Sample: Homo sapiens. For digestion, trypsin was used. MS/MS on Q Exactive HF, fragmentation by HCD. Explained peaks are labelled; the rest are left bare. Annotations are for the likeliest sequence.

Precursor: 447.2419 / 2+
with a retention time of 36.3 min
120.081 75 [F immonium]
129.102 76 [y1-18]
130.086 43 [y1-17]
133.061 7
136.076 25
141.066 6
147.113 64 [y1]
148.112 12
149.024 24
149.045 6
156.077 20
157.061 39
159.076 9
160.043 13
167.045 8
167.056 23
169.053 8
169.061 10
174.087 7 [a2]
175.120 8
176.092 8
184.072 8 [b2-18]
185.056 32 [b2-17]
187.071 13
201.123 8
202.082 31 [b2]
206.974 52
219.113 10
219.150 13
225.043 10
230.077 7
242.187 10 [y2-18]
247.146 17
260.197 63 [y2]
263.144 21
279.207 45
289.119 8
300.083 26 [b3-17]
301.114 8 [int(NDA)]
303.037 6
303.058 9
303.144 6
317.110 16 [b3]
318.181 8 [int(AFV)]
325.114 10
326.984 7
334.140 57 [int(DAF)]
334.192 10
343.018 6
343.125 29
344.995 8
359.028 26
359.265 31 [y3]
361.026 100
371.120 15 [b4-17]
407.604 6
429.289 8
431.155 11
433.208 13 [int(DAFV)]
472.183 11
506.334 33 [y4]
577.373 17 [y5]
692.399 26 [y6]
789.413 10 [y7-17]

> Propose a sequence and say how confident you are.
SNDAFVLK
Posterior probability: 99%

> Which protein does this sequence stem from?
Gelsolin (GSN, P06396), residues 590 to 597 (shared; other genes: 1).

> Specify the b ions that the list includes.
b2 and b3.